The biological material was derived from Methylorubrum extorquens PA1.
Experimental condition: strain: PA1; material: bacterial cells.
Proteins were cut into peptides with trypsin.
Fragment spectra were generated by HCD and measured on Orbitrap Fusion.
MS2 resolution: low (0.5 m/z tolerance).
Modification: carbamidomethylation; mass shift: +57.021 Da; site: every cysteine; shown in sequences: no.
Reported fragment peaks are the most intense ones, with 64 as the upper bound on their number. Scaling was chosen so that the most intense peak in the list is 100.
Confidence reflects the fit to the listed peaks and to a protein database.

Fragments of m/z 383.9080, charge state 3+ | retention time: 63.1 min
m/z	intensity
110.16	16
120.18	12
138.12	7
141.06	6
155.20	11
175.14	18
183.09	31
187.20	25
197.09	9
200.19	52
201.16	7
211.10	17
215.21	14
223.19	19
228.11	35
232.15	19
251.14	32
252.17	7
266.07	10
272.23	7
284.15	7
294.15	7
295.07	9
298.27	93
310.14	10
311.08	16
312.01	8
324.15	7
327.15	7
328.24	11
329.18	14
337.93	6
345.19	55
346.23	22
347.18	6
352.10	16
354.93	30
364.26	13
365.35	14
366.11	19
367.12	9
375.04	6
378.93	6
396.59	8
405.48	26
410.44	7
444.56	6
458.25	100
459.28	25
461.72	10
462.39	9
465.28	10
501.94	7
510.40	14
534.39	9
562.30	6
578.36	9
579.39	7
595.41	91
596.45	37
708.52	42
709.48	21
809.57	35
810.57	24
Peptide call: INLTLHILGR, probability 99%
Monoisotopic mass: 1148.7030 Da
Protein match: 4-diphosphocytidyl-2-C-methyl-D-erythritol kinase (ispE, A9VX42)
Neutral mass: 1148.702 Da
Fragment matches:
* 175.14 = y1 +R
* 232.15 = y2 +G
* 345.19 = y3 +L
* 458.25 = y4 +I
* 595.41 = y5 +H
* 298.27 = y5++
* 708.52 = y6 +L
* 354.93 = y6++
* 809.57 = y7 +T
* 405.48 = y7++
* 461.72 = y8++ +L
* 228.11 = b2 +IN
* 327.15 = y3-H2O
* 328.24 = y3-NH3
* 578.36 = y5-NH3
* 211.10 = b2-NH3
* 324.15 = b3-NH3
* 200.19 = a2
* 110.16 = Imm-H
* 459.28 = y4 isotope
* 596.45 = y5 isotope
* 709.48 = y6 isotope